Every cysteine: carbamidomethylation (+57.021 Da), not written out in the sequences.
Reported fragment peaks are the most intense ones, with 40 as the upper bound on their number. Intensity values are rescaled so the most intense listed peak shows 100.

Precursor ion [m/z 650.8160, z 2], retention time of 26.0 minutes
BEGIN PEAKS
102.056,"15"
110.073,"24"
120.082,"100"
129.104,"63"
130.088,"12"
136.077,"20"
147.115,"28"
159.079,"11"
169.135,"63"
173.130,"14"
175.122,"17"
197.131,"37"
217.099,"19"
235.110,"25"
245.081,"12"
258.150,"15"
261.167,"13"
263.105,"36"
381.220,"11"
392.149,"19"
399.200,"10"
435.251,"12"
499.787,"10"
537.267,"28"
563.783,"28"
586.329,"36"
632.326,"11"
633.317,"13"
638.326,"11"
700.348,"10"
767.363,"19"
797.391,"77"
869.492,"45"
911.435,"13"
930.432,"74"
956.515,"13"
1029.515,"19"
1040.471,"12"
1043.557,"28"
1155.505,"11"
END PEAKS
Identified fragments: 147.115 = y1 +K, 381.220 = y3 +SF, 638.326 = y6 +DAA, 767.363 = y7 +E, 930.432 = y8 +Y, 1029.515 = y9 +V, 563.783 = y10^2 +P, 129.104 = y1-18, 130.088 = y1-17, 102.056 = E immonium, 120.082 = F immonium, 136.077 = Y immonium
Rank 1: SSPVYEDAASFK
Reliability: high, 99%
PTMs: none
Elemental formula: C58H85N13O21
Mass error: +14.7 ppm
Bonds covered: 7 of 11
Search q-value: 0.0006
Protein's organism: Homo sapiens
Precursor neutral mass: 1299.617 Da
Specificity: one end was not made by the enzyme
Residues the ladder does not order: D7-A9, S10-F11

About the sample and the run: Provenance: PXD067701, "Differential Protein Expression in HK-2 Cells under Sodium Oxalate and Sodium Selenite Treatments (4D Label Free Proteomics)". The material is from Homo sapiens. Experimental condition: strain: HK-2; material: cells. The enzyme used for digestion was trypsin. For these measurements the instrument was Q Exactive and fragmentation was done by HCD.